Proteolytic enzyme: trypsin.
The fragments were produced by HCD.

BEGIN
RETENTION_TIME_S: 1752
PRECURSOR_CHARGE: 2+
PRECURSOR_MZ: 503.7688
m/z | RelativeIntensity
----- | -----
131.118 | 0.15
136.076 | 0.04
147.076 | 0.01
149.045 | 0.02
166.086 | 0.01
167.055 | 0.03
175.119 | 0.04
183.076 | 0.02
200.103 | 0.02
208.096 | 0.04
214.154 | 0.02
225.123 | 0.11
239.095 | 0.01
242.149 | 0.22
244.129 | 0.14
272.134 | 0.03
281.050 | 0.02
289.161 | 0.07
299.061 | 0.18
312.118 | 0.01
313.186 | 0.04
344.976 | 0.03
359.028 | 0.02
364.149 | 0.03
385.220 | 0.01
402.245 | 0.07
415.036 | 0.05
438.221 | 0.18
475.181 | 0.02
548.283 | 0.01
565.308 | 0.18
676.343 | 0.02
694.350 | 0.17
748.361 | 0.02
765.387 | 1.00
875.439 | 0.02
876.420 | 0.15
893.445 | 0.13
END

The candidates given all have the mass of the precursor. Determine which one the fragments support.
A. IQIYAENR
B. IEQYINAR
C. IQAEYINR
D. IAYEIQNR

Option C. Matching b and y ions: 5 for A, 2 for B, 9 for C and 3 for D.

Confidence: 99%
Explained peaks:
765.387	y(6)
242.149	b(2)
438.221	y(7)-H2O(2+)
565.308	y(4)
694.350	y(5)
876.420	y(7)-NH3
893.445	y(7)
225.123	b(2)-NH3
289.161	y(2)
402.245	y(3)
175.119	y(1)
313.186	b(3)
136.076	Imm-Y
364.149	int(AEY)
272.134	y(2)-NH3
748.361	y(6)-NH3
875.439	y(7)-H2O
214.154	a(2)
200.103	int(QA)
676.343	y(5)-H2O
385.220	y(3)-NH3
548.283	y(4)-NH3